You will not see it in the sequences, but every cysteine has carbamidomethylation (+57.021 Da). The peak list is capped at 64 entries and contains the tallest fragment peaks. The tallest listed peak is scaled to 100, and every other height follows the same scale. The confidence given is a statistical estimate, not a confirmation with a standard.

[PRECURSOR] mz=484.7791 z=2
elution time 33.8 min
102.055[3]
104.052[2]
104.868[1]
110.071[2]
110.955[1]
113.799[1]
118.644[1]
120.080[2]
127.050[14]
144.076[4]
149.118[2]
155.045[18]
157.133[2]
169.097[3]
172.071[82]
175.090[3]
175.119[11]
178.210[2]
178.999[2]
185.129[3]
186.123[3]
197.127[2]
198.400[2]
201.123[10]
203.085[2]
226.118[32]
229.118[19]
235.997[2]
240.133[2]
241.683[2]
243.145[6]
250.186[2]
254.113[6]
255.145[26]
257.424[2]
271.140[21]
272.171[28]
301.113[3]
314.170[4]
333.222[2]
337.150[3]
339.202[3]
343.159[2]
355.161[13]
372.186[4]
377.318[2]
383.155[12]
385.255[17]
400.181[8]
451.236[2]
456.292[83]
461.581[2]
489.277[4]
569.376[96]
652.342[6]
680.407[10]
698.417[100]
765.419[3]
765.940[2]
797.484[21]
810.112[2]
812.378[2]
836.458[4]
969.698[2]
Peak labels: 175.12 -> y1, 272.17 -> y2, 385.26 -> y3, 456.29 -> y4, 569.38 -> y5, 698.42 -> y6, 797.48 -> y7, 172.07 -> b2, 271.14 -> b3, 400.18 -> b4, 255.15 -> y2-NH3, 680.41 -> y6-H2O, 155.05 -> b2-NH3, 254.11 -> b3-NH3, 383.16 -> b4-NH3, 144.08 -> a2, 243.15 -> a3, 372.19 -> a4, 157.13 -> int(IA-CO), 185.13 -> int(IA), 201.12 -> int(VE-CO), 229.12 -> int(VE), 314.17 -> int(EIA), 343.16 -> int(NVE), 102.06 -> Imm-E
First choice: GNVEIALPR [99%]
Modifications: none | Theoretical neutral mass: 967.5451 Da | Cleavages seen: 7 of 8 | Protein: Phosphate regulon transcriptional regulatory protein PhoB (Fjoh_0544, A5FMJ1) | Order taken from the database: G1-N2

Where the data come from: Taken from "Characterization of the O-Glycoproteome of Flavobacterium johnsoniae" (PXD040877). Organism: Flavobacterium johnsoniae UW101. Conditions of this sample: strain: UW101; extract: SDS-PAGE gel bands, trypsin digest. Enzymatic digestion was performed using trypsin. The mass spectrometer was Orbitrap Fusion Lumos.